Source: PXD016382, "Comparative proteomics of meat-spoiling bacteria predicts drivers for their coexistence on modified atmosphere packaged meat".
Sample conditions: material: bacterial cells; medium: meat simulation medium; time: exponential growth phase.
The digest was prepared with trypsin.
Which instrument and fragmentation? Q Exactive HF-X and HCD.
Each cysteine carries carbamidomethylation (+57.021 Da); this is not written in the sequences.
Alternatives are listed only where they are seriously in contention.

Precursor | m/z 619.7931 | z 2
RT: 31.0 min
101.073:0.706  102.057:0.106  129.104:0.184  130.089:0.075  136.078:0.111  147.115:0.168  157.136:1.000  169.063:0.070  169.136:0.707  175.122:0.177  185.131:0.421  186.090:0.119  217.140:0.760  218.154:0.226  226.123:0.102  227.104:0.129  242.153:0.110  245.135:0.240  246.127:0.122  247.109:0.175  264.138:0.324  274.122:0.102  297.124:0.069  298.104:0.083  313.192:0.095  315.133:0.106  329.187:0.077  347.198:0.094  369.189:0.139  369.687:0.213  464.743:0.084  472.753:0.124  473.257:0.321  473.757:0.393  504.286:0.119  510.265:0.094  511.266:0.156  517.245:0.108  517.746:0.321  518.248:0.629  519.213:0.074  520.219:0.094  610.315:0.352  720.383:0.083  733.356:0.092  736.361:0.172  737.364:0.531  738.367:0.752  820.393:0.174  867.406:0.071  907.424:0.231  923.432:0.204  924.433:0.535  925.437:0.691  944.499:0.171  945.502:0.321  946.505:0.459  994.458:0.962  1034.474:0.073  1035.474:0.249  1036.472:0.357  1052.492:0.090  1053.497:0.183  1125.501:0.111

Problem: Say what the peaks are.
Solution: 175.122: y1, 217.140: a2, 245.135: b2, 504.286: y4, 733.356: y6, 820.393: y7, 907.424: y8, 994.458: y9, 1125.501: y10

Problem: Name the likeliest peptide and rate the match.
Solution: LMSSSNDTIDR
Probability correct: 0.90